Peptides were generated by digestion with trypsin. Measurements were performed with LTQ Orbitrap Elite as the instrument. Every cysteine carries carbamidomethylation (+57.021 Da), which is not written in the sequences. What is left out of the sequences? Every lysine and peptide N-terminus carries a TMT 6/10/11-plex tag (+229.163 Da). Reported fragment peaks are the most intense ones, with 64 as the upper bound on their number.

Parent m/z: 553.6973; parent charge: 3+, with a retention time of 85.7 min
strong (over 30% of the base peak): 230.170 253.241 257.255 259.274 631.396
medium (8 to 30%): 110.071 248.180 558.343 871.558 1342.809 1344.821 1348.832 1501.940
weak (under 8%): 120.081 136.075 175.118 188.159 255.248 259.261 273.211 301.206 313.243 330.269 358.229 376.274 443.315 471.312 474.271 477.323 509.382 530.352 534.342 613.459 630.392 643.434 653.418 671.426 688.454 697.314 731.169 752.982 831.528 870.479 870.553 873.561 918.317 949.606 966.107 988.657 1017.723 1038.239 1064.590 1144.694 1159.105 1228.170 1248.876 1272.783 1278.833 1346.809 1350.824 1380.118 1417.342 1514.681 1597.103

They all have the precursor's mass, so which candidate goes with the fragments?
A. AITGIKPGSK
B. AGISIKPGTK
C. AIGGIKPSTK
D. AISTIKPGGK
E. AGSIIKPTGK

AGISIKPGTK, candidate B. b and y ions with a match: 2 for A, 10 for B, 4 for C, 2 for D and 8 for E.

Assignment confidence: 0.99
Annotation:
* 230.17 = whole tag
* 273.21 = a1
* 301.21 = b1
* 358.23 = b2
* 376.27 = y1
* 443.32 = a3
* 471.31 = b3
* 477.32 = y2
* 530.35 = a4
* 534.34 = y3
* 558.34 = b4
* 631.40 = y4
* 643.43 = a5
* 653.42 = b5-H2O
* 671.43 = b5
* 988.66 = y5